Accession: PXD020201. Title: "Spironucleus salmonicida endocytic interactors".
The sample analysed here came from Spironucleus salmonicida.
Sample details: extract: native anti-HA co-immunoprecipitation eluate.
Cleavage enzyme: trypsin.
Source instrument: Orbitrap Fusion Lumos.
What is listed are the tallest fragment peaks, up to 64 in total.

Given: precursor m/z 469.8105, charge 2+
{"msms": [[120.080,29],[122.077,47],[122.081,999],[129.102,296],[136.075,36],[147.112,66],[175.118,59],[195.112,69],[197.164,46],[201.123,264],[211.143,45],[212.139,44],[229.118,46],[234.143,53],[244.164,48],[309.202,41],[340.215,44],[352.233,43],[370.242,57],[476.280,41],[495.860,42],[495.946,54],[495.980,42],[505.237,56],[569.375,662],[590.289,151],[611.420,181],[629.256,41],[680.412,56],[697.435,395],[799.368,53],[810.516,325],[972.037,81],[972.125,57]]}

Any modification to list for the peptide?
Nope.

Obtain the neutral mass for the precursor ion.
The value is 937.606 Da, the product of (m/z − 1.00728) and 2.

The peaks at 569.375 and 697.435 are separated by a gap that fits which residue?
They sit 128.060 apart, and that matches glutamine (Q) (residue mass 128.059).

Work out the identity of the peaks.
m/z 175.118: y1
m/z 352.233: b3-H2O
m/z 370.242: b3
m/z 569.375: y5
m/z 680.412: y6-NH3
m/z 697.435: y6
m/z 810.516: y7

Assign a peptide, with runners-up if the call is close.
KLQPLLAR
Certainty: 99%
Not ruled out: none

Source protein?
Clathrin heavy chain (SS50377_14164, V6LQ88), residues 1689 to 1696.

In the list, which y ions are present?
y1, y5, y6 and y7.

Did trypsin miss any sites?
missed=1; after K1.